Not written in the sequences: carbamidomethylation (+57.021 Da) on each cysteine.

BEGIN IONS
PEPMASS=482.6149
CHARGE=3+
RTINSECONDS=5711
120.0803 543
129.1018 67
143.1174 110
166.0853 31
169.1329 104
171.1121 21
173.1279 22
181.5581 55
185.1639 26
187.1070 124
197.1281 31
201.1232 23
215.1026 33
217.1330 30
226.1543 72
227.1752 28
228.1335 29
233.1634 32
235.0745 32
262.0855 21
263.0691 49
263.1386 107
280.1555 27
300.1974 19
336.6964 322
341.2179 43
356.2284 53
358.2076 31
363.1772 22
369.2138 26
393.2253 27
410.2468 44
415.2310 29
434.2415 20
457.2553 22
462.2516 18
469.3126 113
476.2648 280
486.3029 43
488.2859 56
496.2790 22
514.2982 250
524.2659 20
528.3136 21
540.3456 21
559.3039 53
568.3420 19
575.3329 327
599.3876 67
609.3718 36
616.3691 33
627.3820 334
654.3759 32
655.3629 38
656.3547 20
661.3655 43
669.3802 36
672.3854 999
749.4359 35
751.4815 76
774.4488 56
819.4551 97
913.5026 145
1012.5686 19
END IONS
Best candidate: SAKAGVIFPVGRML [99%]
Chemical formula: C66H112N18O16S | Matched intensity: 68% | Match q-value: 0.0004 | From protein: Core histone macro-H2A.1 (MACROH2A1, O75367) | Location: 16-29 | Taxon: Homo sapiens | Neutral mass: 1444.823 Da | Peptide ends: one end was not made by the enzyme | Order not fixed by the main ion series: S1-A4, G11-R12, M13-L14
Ion assignments:
120.0803,F immonium
169.1329,int PV-CO
197.1281,int PV
228.1335,int AGV
263.1386,y2+
336.6964,y6++
341.2179,int AGVI
356.2284,int KAGV
358.2076,b4+
415.2310,b5+
476.2648,y4+
486.3029,a6+
514.2982,b6+
575.3329,y5+
599.3876,a7+
609.3718,b7-H2O+
627.3820,b7+
655.3629,y6-NH3+
672.3854,y6+
774.4488,b8+
819.4551,y7+

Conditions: organism=Homo sapiens. Protease: chymotrypsin. The mass spectrometer used was Orbitrap Eclipse, with HCD as the fragmentation method.